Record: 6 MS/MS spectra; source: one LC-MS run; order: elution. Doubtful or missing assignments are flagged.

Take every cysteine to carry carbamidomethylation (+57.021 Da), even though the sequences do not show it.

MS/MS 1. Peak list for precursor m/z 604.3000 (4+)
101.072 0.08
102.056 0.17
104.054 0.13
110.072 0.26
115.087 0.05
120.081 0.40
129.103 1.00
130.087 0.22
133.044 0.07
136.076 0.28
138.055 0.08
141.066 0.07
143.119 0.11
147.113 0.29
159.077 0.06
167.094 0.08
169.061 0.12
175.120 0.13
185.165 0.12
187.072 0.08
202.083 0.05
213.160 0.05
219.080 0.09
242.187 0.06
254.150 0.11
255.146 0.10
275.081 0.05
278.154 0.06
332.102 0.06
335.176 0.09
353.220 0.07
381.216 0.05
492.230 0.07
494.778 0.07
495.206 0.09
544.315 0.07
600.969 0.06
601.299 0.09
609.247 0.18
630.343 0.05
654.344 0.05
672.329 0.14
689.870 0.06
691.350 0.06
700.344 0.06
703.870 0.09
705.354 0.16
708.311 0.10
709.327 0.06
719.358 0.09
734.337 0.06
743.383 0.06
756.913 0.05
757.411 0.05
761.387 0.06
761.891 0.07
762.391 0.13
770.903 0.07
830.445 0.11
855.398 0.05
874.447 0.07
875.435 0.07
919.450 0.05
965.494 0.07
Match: EGIVVDRPTRPGHGSFVNCGMK via the M+1 peak, fairly high, 90%
Formula: C102H165N33O31S2 | Organism: Homo sapiens | Neutral mass: 2413.171 Da (M+1 peak) | Order taken from the database: E1-G2, V5-D6, R7-F16
Fragment ions:
- 102.056: a1
- 104.054: imm M
- 110.072: imm H
- 120.081: imm F
- 129.103: y1-H2O
- 130.087: y1-NH3
- 133.044: imm C(cam)
- 147.113: y1
- 159.077: a2
- 169.061: b2-H2O
- 187.072: b2
- 278.154: y2
- 332.102: internal NCG
- 335.176: y3
- 381.216: b4-H2O
- 495.206: y4
- 600.969: y16^3
- 601.299: y16^3 isotope
- 609.247: y5
- 630.343: b12-H2O^2
- 672.329: y18^3
- 705.354: y19^3
- 708.311: y6
- 770.903: b15-H2O^2

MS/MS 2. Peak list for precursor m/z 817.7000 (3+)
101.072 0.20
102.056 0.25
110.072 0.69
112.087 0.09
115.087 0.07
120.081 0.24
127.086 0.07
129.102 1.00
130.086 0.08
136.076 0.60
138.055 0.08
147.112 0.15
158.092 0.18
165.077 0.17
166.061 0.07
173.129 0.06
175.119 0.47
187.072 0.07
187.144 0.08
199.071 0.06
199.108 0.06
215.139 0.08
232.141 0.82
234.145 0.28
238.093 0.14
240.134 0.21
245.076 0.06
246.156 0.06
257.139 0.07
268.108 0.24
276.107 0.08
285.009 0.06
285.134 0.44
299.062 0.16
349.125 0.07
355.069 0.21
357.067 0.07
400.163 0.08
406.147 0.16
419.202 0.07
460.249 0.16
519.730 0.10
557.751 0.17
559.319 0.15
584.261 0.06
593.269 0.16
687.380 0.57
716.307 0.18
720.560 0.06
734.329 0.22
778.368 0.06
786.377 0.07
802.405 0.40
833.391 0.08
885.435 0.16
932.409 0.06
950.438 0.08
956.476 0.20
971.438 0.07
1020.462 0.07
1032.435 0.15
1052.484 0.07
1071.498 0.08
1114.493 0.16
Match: FHDKRDAEDAMDAM[Oxidation]DGAVLDGR, fairly high, 85%
Formula: C99H155N31O38S2 | Organism: Homo sapiens | Neutral mass: 2450.078 Da | Order taken from the database: F1-H2, K4-D9, M11-D12, A13-M14, G16-A17, L19-D20
Fragment ions:
- 102.056: imm E
- 110.072: imm H
- 112.087: imm R-NH3
- 120.081: imm F
- 158.092: y1-NH3
- 175.119: y1
- 187.072: internal DA
- 232.141: y2
- 245.076: internal ED
- 257.139: a2
- 285.134: b2
- 400.163: b3
- 460.249: y4
- 557.751: b9^2
- 559.319: y5
- 584.261: b10-H2O^2
- 593.269: b10^2
- 687.380: y7
- 716.307: b12^2
- 802.405: y8
- 932.409: y9-NH3
- 956.476: y10-CH4SO
- 1114.493: b9

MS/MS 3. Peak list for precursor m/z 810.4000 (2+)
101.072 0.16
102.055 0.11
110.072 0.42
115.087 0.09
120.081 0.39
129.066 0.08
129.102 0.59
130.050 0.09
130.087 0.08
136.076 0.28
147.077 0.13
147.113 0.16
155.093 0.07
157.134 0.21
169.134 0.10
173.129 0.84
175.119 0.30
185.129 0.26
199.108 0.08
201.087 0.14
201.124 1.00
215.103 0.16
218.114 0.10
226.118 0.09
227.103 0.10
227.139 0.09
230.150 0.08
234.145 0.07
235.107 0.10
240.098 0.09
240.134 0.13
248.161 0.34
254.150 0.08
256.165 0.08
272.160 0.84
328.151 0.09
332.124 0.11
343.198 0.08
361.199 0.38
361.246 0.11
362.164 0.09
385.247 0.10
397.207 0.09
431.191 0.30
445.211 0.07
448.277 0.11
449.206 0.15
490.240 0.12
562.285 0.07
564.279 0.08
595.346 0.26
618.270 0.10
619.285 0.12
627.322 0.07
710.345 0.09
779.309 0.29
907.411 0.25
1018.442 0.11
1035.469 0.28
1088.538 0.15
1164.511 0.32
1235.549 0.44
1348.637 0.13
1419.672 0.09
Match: SLALAEQKCEEWR, high, 99%
Formula: C69H110N20O23S | Organism: Homo sapiens | Neutral mass: 1618.785 Da | Order taken from the database: S1-L2
Fragment ions:
- 101.072: imm Q
- 102.055: imm E
- 157.134: internal LA-CO
- 173.129: a2
- 175.119: y1
- 185.129: internal LA
- 201.087: internal AE
- 201.124: b2
- 254.150: b3-H2O
- 256.165: internal ALA
- 272.160: b3
- 361.199: y2
- 385.247: b4
- 490.240: y3
- 619.285: y4
- 710.345: y11^2
- 779.309: y5
- 907.411: y6
- 1018.442: y7-NH3
- 1035.469: y7
- 1164.511: y8
- 1235.549: y9
- 1348.637: y10
- 1419.672: y11

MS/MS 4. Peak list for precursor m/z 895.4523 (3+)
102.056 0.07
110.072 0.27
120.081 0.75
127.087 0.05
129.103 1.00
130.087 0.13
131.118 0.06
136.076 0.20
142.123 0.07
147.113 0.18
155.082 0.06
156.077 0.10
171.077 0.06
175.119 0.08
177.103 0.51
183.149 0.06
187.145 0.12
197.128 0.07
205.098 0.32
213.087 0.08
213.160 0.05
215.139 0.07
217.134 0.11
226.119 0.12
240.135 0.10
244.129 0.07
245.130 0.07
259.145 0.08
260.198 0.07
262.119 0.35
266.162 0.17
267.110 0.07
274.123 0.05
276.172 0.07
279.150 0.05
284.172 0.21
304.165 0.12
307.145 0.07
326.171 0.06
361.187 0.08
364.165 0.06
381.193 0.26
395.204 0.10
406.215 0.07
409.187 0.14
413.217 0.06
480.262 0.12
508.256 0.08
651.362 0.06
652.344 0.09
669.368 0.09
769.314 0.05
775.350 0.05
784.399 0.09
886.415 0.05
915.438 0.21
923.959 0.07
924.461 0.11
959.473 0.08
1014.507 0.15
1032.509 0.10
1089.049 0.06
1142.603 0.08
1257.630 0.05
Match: GFGFVLFKESESVDKVMDQKEHK, high, 99%
Formula: C121H186N30O37S | Organism: Homo sapiens | Neutral mass: 2683.335 Da | Order taken from the database: G1-F2, F7-V13, Q19-K20
Fragment ions:
- 102.056: imm E
- 110.072: imm H
- 120.081: imm F
- 129.103: y1-H2O
- 130.087: y1-NH3
- 147.113: y1
- 177.103: a2
- 205.098: b2
- 213.160: internal VL
- 244.129: internal DK
- 262.119: b3
- 266.162: y2-H2O
- 267.110: internal EH
- 276.172: internal FK
- 284.172: y2
- 304.165: internal GFV
- 381.193: a4
- 395.204: y3-H2O
- 409.187: b4
- 413.217: y3
- 480.262: a5
- 508.256: b5
- 651.362: y5-H2O
- 652.344: y5-NH3
- 669.368: y5
- 784.399: y6
- 886.415: y15-NH3^2
- 915.438: y7
- 1014.507: y8
- 1032.509: y17^2
- 1089.049: y18^2
- 1142.603: y9
- 1257.630: y10

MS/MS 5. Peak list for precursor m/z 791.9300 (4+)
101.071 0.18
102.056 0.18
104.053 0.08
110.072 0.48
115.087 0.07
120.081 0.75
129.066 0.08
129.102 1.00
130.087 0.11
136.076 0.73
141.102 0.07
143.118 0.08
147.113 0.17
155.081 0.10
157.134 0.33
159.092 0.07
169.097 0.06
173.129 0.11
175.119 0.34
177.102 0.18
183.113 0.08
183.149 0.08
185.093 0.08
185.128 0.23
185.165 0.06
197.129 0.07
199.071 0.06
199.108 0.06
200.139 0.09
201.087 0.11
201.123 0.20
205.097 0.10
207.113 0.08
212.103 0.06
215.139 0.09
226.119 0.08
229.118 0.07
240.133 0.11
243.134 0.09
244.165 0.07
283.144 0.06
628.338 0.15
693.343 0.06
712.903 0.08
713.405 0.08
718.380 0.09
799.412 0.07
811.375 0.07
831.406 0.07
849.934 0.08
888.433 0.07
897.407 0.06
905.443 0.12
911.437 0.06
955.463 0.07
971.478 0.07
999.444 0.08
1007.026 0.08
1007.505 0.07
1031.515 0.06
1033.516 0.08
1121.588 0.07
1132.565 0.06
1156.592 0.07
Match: ALIEAEKVAQVAEITYGQKVMEKETEKK via the M+1 peak, low, 60%
Neutral mass: 3163.691 Da (M+1 peak)
Fragment ions:
- 101.071: imm Q
- 102.056: imm E
- 104.053: imm M
- 129.102: y1-H2O
- 130.087: y1-NH3
- 136.076: imm Y
- 147.113: y1
- 157.134: a2
- 185.128: b2
- 799.412: y13^2
- 849.934: y14^2
- 1121.588: y9

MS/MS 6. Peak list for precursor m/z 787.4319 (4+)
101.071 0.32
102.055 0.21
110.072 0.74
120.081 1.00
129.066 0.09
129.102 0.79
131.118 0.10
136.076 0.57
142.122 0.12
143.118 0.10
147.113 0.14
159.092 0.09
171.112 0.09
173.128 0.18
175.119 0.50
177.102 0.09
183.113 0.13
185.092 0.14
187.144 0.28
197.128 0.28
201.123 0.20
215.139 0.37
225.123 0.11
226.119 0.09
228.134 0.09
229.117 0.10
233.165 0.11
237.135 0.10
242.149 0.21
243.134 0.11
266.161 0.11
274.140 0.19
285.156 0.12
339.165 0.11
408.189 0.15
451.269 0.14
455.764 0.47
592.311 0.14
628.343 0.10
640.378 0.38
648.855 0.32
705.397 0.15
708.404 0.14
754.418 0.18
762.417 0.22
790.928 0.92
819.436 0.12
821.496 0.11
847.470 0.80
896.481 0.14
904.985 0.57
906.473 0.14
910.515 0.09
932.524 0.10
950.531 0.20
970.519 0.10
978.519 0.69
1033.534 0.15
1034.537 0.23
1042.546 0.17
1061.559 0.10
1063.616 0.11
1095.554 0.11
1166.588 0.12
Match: ITVHKELELQFDLGNLLASDRNPPTGLR, high, 99%
Formula: C139H228N40O43 | Organism: Homo sapiens | Neutral mass: 3145.698 Da | Order taken from the database: I1-T2, V3-H4, K5-E6, A18-D20, P23-L27
Fragment ions:
- 101.071: imm Q
- 102.055: imm E
- 110.072: imm H
- 120.081: imm F
- 143.118: internal LG-CO
- 171.112: internal LG
- 173.128: internal TV-CO
- 175.119: y1
- 183.113: internal TV-H2O
- 187.144: a2
- 197.128: b2-H2O
- 201.123: internal TV
- 215.139: b2
- 225.123: internal EL-H2O
- 228.134: internal NL
- 229.117: internal DL
- 237.135: internal VH
- 242.149: internal LQ
- 243.134: internal EL
- 266.161: internal HK
- 285.156: internal LGN
- 451.269: b4
- 455.764: y8^2
- 592.311: y11^2
- 640.378: y6
- 648.855: y12^2
- 705.397: y13^2
- 708.404: b6
- 754.418: y7
- 762.417: y14^2
- 790.928: y15^2
- 821.496: b7
- 847.470: y16^2
- 904.985: y17^2
- 910.515: y8
- 932.524: b8-H2O
- 950.531: b8
- 978.519: y18^2
- 1033.534: y19-H2O^2
- 1042.546: y19^2
- 1063.616: b9
- 1095.554: y10-NH3
- 1166.588: y11-NH3

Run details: The biological material was derived from Homo sapiens. The sample: material: peripheral blood mononuclear cells; treatment: inflammatory stimulation; extract: nuclear proteins; method: Q Exactive LC-MS/MS. Digestion enzyme: trypsin. For these spectra the fragmentation method was HCD.